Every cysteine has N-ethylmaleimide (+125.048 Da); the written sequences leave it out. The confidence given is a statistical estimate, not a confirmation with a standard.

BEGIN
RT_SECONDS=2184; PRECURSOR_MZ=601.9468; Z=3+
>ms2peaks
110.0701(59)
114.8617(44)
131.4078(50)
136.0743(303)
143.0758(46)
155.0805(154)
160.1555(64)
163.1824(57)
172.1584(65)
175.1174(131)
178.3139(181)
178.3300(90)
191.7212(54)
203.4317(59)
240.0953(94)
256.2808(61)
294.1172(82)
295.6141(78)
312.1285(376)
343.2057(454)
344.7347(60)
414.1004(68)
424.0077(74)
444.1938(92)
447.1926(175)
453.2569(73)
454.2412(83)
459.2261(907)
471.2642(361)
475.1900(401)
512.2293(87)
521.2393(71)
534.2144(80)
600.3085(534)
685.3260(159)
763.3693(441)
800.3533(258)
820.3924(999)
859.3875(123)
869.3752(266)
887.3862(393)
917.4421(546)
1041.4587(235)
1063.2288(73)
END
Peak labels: 175.1174 = y_1 | 343.2057 = y_3 | 471.2642 = y_4 | 600.3085 = y_5 | 763.3693 = y_6 | 820.3924 = y_7 | 917.4421 = y_8 | 459.2261 = y_8(2+) | 312.1285 = b_3 | 475.1900 = b_4 | 685.3260 = b_6 | 800.3533 = b_7 | 887.3862 = b_8 | 444.1938 = b_8(2+) | 1041.4587 = b_10 | 521.2393 = b_10(2+) | 453.2569 = y_4-18 | 454.2412 = y_4-17 | 294.1172 = b_3-18 | 869.3752 = b_8-18 | 512.2293 = b_10-18(2+) | 447.1926 = a_4 | 859.3875 = a_8 | 155.0805 = int PG | 110.0701 = immonium H | 136.0743 = immonium Y
First choice: SSHYPLDSPGYEQPAR
Match confidence: 99%
Modifications: none | Precursor error: -2.1 ppm | Explained intensity: 86% | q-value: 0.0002 | Neutral mass: 1802.819 Da | Residues whose order the peaks leave open: S1-H3, P5-L6, P14-A15

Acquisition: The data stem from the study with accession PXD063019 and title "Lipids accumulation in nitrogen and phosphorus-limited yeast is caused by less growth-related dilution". Organisms in this study: Yarrowia lipolytica and Rhodotorula toruloides. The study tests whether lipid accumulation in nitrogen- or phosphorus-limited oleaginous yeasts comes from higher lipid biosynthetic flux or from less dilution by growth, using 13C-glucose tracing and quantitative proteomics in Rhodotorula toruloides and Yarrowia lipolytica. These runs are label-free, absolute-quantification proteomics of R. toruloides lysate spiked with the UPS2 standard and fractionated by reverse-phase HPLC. Recorded for this sample: strain: IFO0880; material: cells; method: label-free data-dependent acquisition, Orbitrap Fusion Lumos. The sample was digested using trypsin. The data were collected using HCD fragmentation.